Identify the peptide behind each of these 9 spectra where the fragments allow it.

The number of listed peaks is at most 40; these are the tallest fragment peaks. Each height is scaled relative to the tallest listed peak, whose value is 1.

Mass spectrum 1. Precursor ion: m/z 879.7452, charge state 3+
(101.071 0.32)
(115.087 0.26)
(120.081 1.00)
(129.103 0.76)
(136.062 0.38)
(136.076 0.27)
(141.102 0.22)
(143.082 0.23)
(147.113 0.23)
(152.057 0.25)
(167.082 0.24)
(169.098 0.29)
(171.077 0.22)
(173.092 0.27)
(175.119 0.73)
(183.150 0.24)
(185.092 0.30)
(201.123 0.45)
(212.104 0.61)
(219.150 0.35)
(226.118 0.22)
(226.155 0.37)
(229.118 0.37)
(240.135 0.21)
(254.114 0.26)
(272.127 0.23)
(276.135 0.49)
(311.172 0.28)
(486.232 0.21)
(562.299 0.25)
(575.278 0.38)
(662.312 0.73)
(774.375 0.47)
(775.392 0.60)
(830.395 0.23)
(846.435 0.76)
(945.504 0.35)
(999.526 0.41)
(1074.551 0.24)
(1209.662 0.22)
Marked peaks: {"y1 +R": 175.119, "y5": 575.278, "y6 +S": 662.312, "y7 +I": 775.392, "y8 +A": 846.435, "y9 +V": 945.504, "y10 +E": 1074.551, "b2 +EV": 229.118, "b4-H2O": 486.232, "a2": 201.123, "int(SPS-H2O)": 254.114, "int(SPS)": 272.127, "int(PNV)": 311.172, "imm. Q": 101.071, "imm. F": 120.081}
Proposed sequence: EVFQVQSGS(+79.97)PNPNVEVAISPSSER
Confidence: fair
Could also be: EVFQVQS(+79.97)GSPNPNVEVAISPSSER - speculative
Source protein: Aconitate hydratase, mitochondrial (NCU04280, Q1K789)

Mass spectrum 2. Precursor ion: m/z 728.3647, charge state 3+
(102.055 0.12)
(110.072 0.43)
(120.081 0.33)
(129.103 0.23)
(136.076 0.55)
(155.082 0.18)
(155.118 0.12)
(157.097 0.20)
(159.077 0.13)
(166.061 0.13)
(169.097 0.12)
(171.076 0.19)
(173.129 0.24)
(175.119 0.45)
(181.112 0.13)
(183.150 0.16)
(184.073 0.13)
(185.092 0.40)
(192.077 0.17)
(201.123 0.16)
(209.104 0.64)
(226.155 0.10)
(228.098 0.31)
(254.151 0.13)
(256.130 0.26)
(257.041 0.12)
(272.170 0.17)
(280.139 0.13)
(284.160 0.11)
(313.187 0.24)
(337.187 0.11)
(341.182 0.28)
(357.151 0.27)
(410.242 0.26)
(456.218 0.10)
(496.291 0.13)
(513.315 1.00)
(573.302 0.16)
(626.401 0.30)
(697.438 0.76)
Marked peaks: {"y1 +R": 175.119, "y4 +PIQ": 513.315, "y5 +L": 626.401, "y6 +A": 697.438, "b2 +SP": 185.092, "b3 +A": 256.130, "y4-NH3": 496.291, "a2": 157.097, "int(PGV)": 254.151, "imm. Y": 136.076}
Proposed sequence: SPAPGVTSTYSGS(+79.97)TIALPIQR
Confidence: speculative
Could also be: SPAPGVTSTYSGST(+79.97)IALPIQR - speculative; SPAPGVTSTYS(+79.97)GSTIALPIQR - speculative; SPAPGVTSTY(+79.97)SGSTIALPIQR - speculative

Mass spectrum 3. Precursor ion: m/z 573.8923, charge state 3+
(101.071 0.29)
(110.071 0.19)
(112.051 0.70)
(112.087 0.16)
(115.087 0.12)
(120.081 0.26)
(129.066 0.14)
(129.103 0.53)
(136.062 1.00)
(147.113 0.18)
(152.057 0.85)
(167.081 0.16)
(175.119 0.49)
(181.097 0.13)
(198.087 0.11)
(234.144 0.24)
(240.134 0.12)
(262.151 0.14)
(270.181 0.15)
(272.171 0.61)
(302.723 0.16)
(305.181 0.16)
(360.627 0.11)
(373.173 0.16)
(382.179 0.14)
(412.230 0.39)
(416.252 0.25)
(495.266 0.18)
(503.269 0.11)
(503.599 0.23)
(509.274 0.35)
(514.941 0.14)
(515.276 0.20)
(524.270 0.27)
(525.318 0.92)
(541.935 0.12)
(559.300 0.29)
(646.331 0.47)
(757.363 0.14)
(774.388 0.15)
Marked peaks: {"y1 +R": 175.119, "y2 +P": 272.171, "b6^2": 360.627, "y4-H3PO4": 412.230, "y5-H3PO4": 559.300, "y6-H3PO4": 646.331, "y7-H3PO4": 774.388, "imm. Q": 101.071, "imm. H": 110.071, "imm. R-NH3": 112.087, "imm. F": 120.081}
Proposed sequence: M(+15.99)M(+15.99)HSNSQQSFAS(+79.97)PR
Confidence: firm
Theoretical neutral mass: 1718.6542 Da
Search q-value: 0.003
Source protein: LsmAD domain-containing protein (NCU05400, Q1K8R9)
Order not shown by the fragments: M1-S6, Q7-S12

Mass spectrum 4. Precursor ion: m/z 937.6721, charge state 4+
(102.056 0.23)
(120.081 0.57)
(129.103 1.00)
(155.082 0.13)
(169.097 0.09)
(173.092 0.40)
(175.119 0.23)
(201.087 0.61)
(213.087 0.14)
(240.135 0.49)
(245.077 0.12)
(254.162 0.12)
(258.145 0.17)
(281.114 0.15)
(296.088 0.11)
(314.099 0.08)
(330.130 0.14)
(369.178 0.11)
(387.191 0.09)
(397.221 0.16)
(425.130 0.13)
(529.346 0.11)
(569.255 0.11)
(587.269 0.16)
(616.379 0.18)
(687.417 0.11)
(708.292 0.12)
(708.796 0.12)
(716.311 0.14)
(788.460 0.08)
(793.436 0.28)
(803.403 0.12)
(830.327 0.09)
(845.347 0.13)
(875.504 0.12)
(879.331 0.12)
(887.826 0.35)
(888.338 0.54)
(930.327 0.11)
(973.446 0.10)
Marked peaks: {"y1 +R": 175.119, "y5": 529.346, "y6 +S": 616.379, "y7 +A": 687.417, "y8 +T": 788.460, "y9 +S": 875.504, "imm. E": 102.056}
Proposed sequence: ALKPDS(+79.97)EDDAKPVAPDDTPDAEAAEDESTASGLALR
Confidence: speculative
Could also be: ALKPDSEDDAKPVAPDDT(+79.97)PDAEAAEDESTASGLALR - speculative

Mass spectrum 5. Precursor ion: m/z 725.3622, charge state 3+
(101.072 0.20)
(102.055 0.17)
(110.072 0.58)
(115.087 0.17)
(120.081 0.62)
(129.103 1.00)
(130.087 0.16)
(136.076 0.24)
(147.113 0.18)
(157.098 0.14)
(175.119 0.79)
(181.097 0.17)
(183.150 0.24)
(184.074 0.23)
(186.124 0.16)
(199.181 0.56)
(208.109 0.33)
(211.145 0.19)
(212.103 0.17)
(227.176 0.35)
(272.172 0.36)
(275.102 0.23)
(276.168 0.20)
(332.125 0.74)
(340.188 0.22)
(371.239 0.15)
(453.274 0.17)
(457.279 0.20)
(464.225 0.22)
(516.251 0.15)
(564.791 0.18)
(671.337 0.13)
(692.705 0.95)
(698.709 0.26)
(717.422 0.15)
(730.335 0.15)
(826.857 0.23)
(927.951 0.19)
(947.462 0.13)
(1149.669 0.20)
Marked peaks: {"y1 +R": 175.119, "y11": 1149.669, "y13^2 +QR": 717.422, "b8-H3PO4^2": 464.225, "parent-H3PO4^3": 692.705, "imm. Q": 101.072, "imm. E": 102.055}
Proposed sequence: S(+79.97)RNSSEQRPPPPTTSIALR
Confidence: speculative
Could also be: SRNS(+79.97)SEQRPPPPTTSIALR - speculative; SRNSS(+79.97)EQRPPPPTTSIALR - speculative

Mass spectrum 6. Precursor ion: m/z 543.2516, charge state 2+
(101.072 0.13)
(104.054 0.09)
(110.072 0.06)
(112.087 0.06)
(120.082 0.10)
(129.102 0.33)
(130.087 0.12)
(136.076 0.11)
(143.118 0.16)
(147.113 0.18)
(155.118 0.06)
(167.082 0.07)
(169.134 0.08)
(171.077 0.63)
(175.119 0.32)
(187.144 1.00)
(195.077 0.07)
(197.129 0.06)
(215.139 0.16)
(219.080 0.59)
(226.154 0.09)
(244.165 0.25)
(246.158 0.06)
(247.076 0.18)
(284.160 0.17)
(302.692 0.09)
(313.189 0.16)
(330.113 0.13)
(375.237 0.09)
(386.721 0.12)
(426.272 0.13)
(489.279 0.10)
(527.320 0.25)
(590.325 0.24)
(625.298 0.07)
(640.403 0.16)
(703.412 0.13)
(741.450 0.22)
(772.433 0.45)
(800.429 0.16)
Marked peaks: {"y1 +K": 147.113, "y2 +P": 244.165, "y5 +TIS(+79.97)": 625.298, "b2 +DM": 247.076, "y1-H2O": 129.102, "y1-NH3": 130.087, "y2-H2O": 226.154, "y3-H3PO4": 313.189, "y4-H3PO4": 426.272, "y5-H3PO4": 527.320, "y6-H3PO4": 640.403, "y7-H3PO4": 741.450, "b3-H2O": 330.113, "a2": 219.080, "imm. M": 104.054}
Proposed sequence: DMTLTIS(+79.97)PK
Confidence: firm
Theoretical neutral mass: 1084.4876 Da
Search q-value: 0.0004
Source protein: SIR2 family histone deacetylase (nst-3, Q7SCK0)
Order not shown by the fragments: D1-M2, T3-L4, T5-S7

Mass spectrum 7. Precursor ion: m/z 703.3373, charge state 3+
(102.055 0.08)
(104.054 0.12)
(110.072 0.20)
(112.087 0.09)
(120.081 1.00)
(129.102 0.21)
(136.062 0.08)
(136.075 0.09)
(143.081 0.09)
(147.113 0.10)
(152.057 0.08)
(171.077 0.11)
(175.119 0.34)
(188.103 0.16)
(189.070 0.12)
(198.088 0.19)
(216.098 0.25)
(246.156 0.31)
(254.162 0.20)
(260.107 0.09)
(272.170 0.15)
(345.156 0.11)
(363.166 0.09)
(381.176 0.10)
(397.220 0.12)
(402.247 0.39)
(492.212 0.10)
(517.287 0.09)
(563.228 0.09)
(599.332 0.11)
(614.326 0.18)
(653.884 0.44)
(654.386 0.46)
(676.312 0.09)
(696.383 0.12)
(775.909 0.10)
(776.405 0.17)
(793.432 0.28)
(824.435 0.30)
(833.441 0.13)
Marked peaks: {"y1 +R": 175.119, "y4 +LGG": 402.247, "y6 +PD": 614.326, "b2 +NT": 216.098, "b3 +F": 363.166, "y15-H3PO4^2": 775.909, "y16-H3PO4^2": 824.435, "b2-H2O": 198.088, "b3-H2O": 345.156, "a2": 188.103, "int(PR)": 254.162, "imm. R-NH3": 112.087, "imm. F": 120.081, "y15-H3PO4^2+i": 776.405}
Proposed sequence: NTFPPPRS(+79.97)PTTAFPDLGGR
Confidence: tentative
Could also be: NTFPPPRSPTT(+79.97)AFPDLGGR - speculative; NTFPPPRSPT(+79.97)TAFPDLGGR - speculative
Source protein: Rab-GAP TBC domain-containing protein (NCU06257, Q7SB56)

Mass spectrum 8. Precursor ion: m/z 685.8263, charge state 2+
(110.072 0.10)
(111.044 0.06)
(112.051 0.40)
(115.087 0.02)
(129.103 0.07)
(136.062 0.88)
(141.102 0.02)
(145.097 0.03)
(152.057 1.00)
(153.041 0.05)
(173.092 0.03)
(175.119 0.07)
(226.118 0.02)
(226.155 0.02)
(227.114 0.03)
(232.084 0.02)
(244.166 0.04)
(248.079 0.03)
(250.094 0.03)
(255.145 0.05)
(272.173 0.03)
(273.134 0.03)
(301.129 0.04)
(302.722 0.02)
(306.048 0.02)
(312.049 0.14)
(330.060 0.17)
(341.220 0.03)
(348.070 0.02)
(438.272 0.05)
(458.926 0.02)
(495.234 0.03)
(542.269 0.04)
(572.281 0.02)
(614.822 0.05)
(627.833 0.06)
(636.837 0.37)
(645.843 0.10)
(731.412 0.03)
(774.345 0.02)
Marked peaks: {"y1 +R": 175.119, "y2 +P": 272.173, "y7": 731.412, "y2-NH3": 255.145, "b2-NH3": 227.114, "b5-H3PO4": 542.269, "parent-H3PO4^2": 636.837}
Proposed sequence: SRTNT(+79.97)LTGSTPR
Confidence: tentative
Could also be: SRT(+79.97)NTLTGSTPR - speculative; S(+79.97)RTNTLTGSTPR - speculative

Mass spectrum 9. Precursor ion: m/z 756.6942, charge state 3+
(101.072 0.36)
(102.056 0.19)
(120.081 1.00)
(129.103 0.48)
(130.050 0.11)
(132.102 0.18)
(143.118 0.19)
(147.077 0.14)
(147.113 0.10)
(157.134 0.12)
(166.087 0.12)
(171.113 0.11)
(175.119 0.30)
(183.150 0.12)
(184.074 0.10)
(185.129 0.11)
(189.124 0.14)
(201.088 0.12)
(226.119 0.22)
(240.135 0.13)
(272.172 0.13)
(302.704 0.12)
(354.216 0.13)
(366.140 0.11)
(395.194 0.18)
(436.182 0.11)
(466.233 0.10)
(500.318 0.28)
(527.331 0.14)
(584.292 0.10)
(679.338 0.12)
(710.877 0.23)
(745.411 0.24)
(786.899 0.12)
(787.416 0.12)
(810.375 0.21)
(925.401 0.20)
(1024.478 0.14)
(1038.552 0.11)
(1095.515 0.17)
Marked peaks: {"y1 +R": 175.119, "y7": 810.375, "y8 +D": 925.401, "y9 +V": 1024.478, "y10 +A": 1095.515, "b4-H2O": 395.194, "b5-H2O": 466.233, "a1": 102.056, "imm. Q": 101.072}
Proposed sequence: EPSVAGT(+79.97)PLQIAVDSAQEYGR
Confidence: fair
Could also be: EPS(+79.97)VAGTPLQIAVDSAQEYGR - speculative
Source protein: Phosphatidylserine decarboxylase proenzyme 2 (PSD2, Q1K8E2)

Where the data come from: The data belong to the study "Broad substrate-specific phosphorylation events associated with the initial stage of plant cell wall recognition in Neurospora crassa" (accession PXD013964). Sample organism: Neurospora crassa. The study asks how Neurospora crassa changes protein phosphorylation in the first minutes after sensing plant cell wall-related sugars. Sucrose-grown wild-type mycelium was starved briefly, then shifted for 2 min to D-galacturonic acid plus L-rhamnose, D-glucose, D-xylose, cellobiose or glucomannodextrins, or kept for 1 h without carbon, with 4 biological replicates. Global proteome and IMAC-enriched phosphoproteome were measured label-free. The sample was digested using trypsin. Spectrometer: Q Exactive.